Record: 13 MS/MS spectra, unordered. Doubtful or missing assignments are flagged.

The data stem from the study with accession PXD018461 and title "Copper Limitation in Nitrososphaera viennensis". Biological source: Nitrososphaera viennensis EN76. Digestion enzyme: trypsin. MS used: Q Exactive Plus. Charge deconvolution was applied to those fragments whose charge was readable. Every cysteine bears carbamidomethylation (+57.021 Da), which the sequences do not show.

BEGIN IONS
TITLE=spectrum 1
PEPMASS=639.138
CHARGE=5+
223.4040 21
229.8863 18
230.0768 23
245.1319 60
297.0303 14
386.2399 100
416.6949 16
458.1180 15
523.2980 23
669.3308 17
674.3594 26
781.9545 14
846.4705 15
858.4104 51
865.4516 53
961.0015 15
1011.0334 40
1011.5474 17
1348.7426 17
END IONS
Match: MLVDNLGDVTITNDGATILKEIDVQHPAAK
Reliability: 90%
Bonds covered: 7 of 29
Assigned peaks: 230.0768 is DN internal; 245.1319 is b2; 386.2399 is y4; 523.2980 is y5; 669.3308 is b6-NH3; 674.3594 is y19+++; 781.9545 is y14++; 858.4104 is b8; 865.4516 is y8; 1011.0334 is y19++

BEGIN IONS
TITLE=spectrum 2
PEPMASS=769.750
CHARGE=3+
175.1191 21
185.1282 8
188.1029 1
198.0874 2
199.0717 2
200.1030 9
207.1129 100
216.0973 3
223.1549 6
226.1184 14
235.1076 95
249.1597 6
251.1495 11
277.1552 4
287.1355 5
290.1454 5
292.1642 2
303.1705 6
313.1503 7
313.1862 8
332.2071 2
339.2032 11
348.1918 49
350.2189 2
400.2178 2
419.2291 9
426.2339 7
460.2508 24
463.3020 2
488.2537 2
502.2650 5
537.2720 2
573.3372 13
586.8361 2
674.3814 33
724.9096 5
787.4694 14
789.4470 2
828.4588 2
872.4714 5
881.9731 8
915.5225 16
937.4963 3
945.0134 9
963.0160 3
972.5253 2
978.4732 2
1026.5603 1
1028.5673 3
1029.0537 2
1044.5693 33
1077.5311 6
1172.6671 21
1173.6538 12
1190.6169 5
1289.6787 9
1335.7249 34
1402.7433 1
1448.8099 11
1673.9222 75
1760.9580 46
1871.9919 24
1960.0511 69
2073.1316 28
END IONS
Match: AYLAQSPQLYKEQLTLGLDR
Reliability: 99%
Bonds covered: 16 of 19
Assigned peaks: 175.1191 is y1; 185.1282 is LA internal; 188.1029 is QS-CO internal; 198.0874 is QS-H2O internal; 200.1030 is AQ internal; 207.1129 is a2; 216.0973 is QS internal; 226.1184 is PQ internal; 235.1076 is b2; 249.1597 is YL-CO internal; 277.1552 is YL internal; 287.1355 is AQS internal; 290.1454 is y2; 292.1642 is YK internal; 313.1503 is QSP internal; 313.1862 is LAQ internal; 339.2032 is PQL internal; 348.1918 is b3; 400.2178 is LAQS internal; 419.2291 is b4; 426.2339 is SPQL internal; 460.2508 is y4; 502.2650 is PQLY internal; 573.3372 is y5; 586.8361 is y10++; 674.3814 is y6; 724.9096 is y12++; 787.4694 is y7; 828.4588 is y14-H2O++; 872.4714 is y15-NH3++; 915.5225 is y8; 945.0134 is y16++; 972.5253 is b9; 1026.5603 is y9-H2O; 1028.5673 is y18-NH3++; 1044.5693 is y9; 1172.6671 is y10; 1335.7249 is y11; 1448.8099 is y12; 1673.9222 is y14; 1760.9580 is y15; 1871.9919 is y16-NH3; 1960.0511 is y17; 2073.1316 is y18

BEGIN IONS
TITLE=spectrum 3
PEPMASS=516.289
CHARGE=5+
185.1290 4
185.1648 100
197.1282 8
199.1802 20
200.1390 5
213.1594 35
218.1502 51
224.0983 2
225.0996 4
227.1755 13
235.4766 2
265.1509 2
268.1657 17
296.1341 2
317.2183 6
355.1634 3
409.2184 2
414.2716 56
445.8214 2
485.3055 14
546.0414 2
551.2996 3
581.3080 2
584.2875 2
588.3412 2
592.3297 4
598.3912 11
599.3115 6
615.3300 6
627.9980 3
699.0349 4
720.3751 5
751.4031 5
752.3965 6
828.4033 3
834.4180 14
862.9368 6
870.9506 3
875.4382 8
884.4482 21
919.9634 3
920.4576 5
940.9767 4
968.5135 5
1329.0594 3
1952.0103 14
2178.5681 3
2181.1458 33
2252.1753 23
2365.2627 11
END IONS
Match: VILASHLGRPDGRDIDYTLAPVAK
Reliability: 90%
Bonds covered: 9 of 23
Assigned peaks: 185.1290 is LA internal; 185.1648 is a2; 197.1282 is PV internal; 199.1802 is IL-CO internal; 200.1390 is y2-H2O; 213.1594 is b2; 218.1502 is y2; 225.0996 is SH internal; 227.1755 is IL internal; 268.1657 is APV internal; 296.1341 is ASH internal; 317.2183 is y3; 409.2184 is LASH internal; 414.2716 is y4; 485.3055 is y5; 598.3912 is y6; 615.3300 is y17+++; 751.4031 is y21+++; 2181.1458 is y20; 2252.1753 is y21; 2365.2627 is y22

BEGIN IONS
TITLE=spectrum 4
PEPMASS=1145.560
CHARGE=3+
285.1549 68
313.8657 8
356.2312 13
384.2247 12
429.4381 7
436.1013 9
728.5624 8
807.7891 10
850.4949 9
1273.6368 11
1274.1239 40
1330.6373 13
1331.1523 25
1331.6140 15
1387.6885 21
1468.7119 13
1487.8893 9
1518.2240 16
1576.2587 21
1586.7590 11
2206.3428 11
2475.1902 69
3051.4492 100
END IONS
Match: AAAAVDYLNAGTAEFLRDPEGNFYFIEINSR
Reliability: 60%
Alternatives: none of these - 40%
Assigned peaks: 285.1549 is b4; 356.2312 is a5; 384.2247 is b5; 1330.6373 is y23++; 1468.7119 is y25++; 2475.1902 is y21; 3051.4492 is y26

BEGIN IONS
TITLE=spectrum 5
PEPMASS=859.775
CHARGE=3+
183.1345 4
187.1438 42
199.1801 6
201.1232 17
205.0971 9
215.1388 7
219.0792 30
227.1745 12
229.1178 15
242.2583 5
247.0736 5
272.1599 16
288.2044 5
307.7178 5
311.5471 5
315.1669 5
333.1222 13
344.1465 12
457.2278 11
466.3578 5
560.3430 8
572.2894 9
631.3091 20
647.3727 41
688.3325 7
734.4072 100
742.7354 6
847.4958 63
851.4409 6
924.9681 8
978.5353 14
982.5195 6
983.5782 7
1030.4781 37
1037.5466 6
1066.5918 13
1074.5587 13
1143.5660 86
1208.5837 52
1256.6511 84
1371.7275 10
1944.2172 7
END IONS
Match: IDSDISGRDAILIDDMISSGGSIVK
Reliability: 90%
Bonds covered: 10 of 24
Assigned peaks: 199.1801 is IL-CO internal; 201.1232 is a2; 215.1388 is y4-NH3++; 219.0792 is DM-CO internal; 227.1745 is IL internal; 229.1178 is b2; 247.0736 is DM internal; 272.1599 is y6-NH3++; 315.1669 is GGSI internal; 344.1465 is IDD internal; 457.2278 is LIDD internal; 560.3430 is y6; 572.2894 is b11++; 647.3727 is y7; 734.4072 is y8; 847.4958 is y9; 978.5353 is y10; 1030.4781 is b10; 1143.5660 is b11; 1208.5837 is y12; 1256.6511 is b12

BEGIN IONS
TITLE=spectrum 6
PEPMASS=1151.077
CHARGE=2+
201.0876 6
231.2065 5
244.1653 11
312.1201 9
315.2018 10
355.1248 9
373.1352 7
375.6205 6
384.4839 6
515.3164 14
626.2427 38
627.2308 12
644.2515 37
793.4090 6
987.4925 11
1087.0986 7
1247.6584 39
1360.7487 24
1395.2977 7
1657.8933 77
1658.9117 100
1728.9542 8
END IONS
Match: EAEENAPSIIFIDEIDSIAPK
Reliability: 90%
Bonds covered: 9 of 20
Assigned peaks: 201.0876 is b2; 244.1653 is y2; 312.1201 is b3-H2O; 315.2018 is y3; 355.1248 is EEN-H2O internal; 373.1352 is EEN internal; 515.3164 is y5; 626.2427 is b6-H2O; 627.2308 is b6-NH3; 644.2515 is b6; 987.4925 is y9; 1247.6584 is y11; 1360.7487 is y12; 1657.8933 is y15; 1728.9542 is y16

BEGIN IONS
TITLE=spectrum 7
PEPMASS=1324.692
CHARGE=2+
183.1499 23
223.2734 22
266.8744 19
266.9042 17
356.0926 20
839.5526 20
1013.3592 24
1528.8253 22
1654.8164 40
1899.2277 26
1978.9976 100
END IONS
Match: LLGTVGEPINPEVWQWYFTTIGK
Reliability: 60%
Alternatives: none of these - 40%
Assigned peaks: 1654.8164 is y13; 1978.9976 is y16

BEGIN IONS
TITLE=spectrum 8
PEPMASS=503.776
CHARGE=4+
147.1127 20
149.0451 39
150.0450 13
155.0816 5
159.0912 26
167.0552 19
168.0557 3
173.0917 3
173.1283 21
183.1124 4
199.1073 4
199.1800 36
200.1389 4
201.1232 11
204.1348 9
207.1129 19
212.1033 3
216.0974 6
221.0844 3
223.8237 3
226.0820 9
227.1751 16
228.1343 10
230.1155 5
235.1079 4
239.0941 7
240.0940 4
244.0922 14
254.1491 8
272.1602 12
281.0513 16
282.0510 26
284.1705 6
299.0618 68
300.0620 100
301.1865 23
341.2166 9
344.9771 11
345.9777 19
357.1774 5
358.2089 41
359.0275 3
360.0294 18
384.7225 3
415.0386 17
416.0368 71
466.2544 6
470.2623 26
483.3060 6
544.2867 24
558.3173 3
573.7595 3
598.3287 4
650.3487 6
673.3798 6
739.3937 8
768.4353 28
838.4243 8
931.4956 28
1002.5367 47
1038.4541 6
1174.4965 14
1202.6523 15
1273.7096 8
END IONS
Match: IINEPTAASLAYGLDKAHK
Reliability: 99%
Bonds covered: 13 of 18
Assigned peaks: 147.1127 is y1; 199.1800 is a2; 212.1033 is AAS-H2O internal; 227.1751 is b2; 230.1155 is AAS internal; 254.1491 is ASL-H2O internal; 272.1602 is ASL internal; 284.1705 is y2; 341.2166 is b3; 357.1774 is INE internal; 384.7225 is y7++; 466.2544 is y8++; 470.2623 is b4; 483.3060 is y4; 558.3173 is y10++; 598.3287 is y5; 650.3487 is b6-H2O; 739.3937 is b7; 768.4353 is y7; 931.4956 is y8; 1002.5367 is y9; 1202.6523 is y11; 1273.7096 is y12

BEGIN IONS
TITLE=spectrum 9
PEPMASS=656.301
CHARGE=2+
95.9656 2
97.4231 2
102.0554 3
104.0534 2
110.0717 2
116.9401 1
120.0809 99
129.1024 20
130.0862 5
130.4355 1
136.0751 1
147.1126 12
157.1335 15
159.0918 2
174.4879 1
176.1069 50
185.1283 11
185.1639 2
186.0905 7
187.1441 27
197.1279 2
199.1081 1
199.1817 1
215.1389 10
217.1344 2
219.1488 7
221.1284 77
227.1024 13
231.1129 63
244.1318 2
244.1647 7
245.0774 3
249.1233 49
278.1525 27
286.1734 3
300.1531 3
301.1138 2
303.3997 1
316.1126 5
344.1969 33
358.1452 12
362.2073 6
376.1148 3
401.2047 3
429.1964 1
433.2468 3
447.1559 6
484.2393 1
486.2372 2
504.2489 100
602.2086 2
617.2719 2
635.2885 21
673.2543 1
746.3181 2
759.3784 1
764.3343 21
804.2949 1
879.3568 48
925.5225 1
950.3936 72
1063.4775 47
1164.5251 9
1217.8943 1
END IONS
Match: FTLADEMPEMK
Reliability: 99%
Bonds covered: 9 of 10
Assigned peaks: 102.0554 is imm. E; 104.0534 is imm. M; 120.0809 is imm. F; 129.1024 is y1-H2O; 130.0862 is y1-NH3; 147.1126 is y1; 157.1335 is LA-CO internal; 185.1283 is LA internal; 187.1441 is TL-CO internal; 197.1279 is TL-H2O internal; 199.1081 is PE-CO internal; 215.1389 is TL internal; 221.1284 is a2; 227.1024 is PE internal; 231.1129 is b2-H2O; 245.0774 is DE internal; 249.1233 is b2; 278.1525 is y2; 286.1734 is TLA internal; 300.1531 is LAD internal; 316.1126 is ADE internal; 344.1969 is b3-H2O; 358.1452 is EMP internal; 362.2073 is b3; 376.1148 is DEM internal; 401.2047 is TLAD internal; 429.1964 is LADE internal; 433.2468 is b4; 447.1559 is ADEM internal; 486.2372 is y4-H2O; 504.2489 is y4; 617.2719 is y5-H2O; 635.2885 is y5; 746.3181 is y6-H2O; 764.3343 is y6; 879.3568 is y7; 950.3936 is y8; 1063.4775 is y9; 1164.5251 is y10

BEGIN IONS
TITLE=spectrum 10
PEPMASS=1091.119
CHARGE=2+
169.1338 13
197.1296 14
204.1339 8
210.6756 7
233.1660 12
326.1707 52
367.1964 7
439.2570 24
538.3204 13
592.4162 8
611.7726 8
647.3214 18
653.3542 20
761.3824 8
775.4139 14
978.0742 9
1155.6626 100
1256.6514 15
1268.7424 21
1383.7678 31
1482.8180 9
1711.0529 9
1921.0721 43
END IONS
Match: FIPVELVDLPGLIKGAWEGK
Reliability: 90%
Bonds covered: 8 of 19
Assigned peaks: 169.1338 is PV-CO internal; 197.1296 is PV internal; 204.1339 is y2; 233.1660 is a2; 326.1707 is PVE internal; 439.2570 is IPVE internal; 647.3214 is y6; 653.3542 is PVELVD internal; 775.4139 is y7; 1155.6626 is y11; 1268.7424 is y12; 1383.7678 is y13; 1482.8180 is y14; 1921.0721 is y18

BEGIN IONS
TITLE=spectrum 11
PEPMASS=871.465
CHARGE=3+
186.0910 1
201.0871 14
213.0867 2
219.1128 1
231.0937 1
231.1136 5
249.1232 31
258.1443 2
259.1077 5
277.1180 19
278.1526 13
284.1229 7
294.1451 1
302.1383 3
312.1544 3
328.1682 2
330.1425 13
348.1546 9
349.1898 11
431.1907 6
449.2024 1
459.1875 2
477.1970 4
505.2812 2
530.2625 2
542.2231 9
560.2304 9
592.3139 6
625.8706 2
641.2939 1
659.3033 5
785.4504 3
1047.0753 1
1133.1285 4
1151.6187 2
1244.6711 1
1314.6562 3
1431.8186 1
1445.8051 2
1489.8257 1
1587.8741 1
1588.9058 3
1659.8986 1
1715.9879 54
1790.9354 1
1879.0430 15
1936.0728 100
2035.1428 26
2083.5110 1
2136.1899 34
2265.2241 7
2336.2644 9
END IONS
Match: EFAETVGYPVLVRPSYVLSGVAMK
Reliability: 99%
Bonds covered: 12 of 23
Assigned peaks: 201.0871 is AE internal; 219.1128 is FA internal; 249.1232 is a2; 258.1443 is TVG internal; 259.1077 is b2-H2O; 277.1180 is b2; 278.1526 is y2; 330.1425 is b3-H2O; 348.1546 is b3; 349.1898 is y3; 449.2024 is a4; 459.1875 is b4-H2O; 477.1970 is b4; 505.2812 is y5; 560.2304 is b5-H2O; 592.3139 is y6; 659.3033 is b6-H2O; 1133.1285 is y21++; 1151.6187 is y11; 1715.9879 is y16; 1879.0430 is y17; 1936.0728 is y18; 2035.1428 is y19; 2136.1899 is y20; 2265.2241 is y21; 2336.2644 is y22

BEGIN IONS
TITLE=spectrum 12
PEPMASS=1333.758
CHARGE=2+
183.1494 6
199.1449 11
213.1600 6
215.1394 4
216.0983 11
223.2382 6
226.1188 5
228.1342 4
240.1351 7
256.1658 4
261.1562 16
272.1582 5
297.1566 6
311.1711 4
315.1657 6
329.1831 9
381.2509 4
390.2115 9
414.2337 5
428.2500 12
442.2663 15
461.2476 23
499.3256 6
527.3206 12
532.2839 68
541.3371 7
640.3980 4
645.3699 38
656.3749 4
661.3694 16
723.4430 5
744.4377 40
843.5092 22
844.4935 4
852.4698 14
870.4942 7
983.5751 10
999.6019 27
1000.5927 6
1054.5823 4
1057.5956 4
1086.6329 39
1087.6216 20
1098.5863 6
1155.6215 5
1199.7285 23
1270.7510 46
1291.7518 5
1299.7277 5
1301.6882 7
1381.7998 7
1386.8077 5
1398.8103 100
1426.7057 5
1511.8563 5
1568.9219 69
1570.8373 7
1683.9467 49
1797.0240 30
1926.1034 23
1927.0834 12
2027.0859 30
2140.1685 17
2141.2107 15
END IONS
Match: VVSQLLTELDGIQALSGVVVIAATNR
Reliability: 99%
Bonds covered: 20 of 25
Assigned peaks: 199.1449 is b2; 213.1600 is VI internal; 215.1394 is LT internal; 216.0983 is SQ internal; 256.1658 is GVV internal; 297.1566 is VSQ-H2O internal; 311.1711 is SQL-H2O internal; 315.1657 is VSQ internal; 329.1831 is SQL internal; 390.2115 is y3; 414.2337 is b4; 428.2500 is VSQL internal; 442.2663 is SQLL internal; 461.2476 is y4; 499.3256 is a5; 527.3206 is b5; 532.2839 is y5; 640.3980 is b6; 645.3699 is y6; 723.4430 is b7-H2O; 744.4377 is y7; 843.5092 is y8; 852.4698 is b8-H2O; 870.4942 is b8; 983.5751 is b9; 999.6019 is y10; 1086.6329 is y11; 1155.6215 is b11; 1199.7285 is y12; 1270.7510 is y13; 1381.7998 is y14-NH3; 1398.8103 is y14; 1568.9219 is y16; 1683.9467 is y17; 1797.0240 is y18; 1926.1034 is y19; 2027.0859 is y20; 2140.1685 is y21

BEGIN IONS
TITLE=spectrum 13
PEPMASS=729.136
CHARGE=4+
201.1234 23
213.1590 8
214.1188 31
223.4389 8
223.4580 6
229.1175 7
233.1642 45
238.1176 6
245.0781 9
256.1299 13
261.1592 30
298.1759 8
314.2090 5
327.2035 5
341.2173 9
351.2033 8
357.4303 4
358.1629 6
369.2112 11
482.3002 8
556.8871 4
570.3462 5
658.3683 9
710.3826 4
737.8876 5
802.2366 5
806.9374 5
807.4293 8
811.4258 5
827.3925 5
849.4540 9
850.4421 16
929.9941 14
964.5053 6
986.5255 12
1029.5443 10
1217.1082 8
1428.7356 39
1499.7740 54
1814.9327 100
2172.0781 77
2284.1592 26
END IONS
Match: APSIIFIDEIDSIAPKREEVTGEVER
Reliability: 90%
Bonds covered: 10 of 25
Assigned peaks: 201.1234 is SI internal; 229.1175 is ID internal; 233.1642 is IF-CO internal; 238.1176 is b3-H2O; 245.0781 is DE internal; 256.1299 is b3; 261.1592 is IF internal; 298.1759 is PSI internal; 314.2090 is SII internal; 341.2173 is a4; 351.2033 is b4-H2O; 358.1629 is IDE internal; 369.2112 is b4; 482.3002 is b5; 806.9374 is y14++; 811.4258 is y21+++; 850.4421 is y15++; 964.5053 is y17++; 986.5255 is b9; 1428.7356 is y12; 1499.7740 is y13; 1814.9327 is y16; 2172.0781 is y19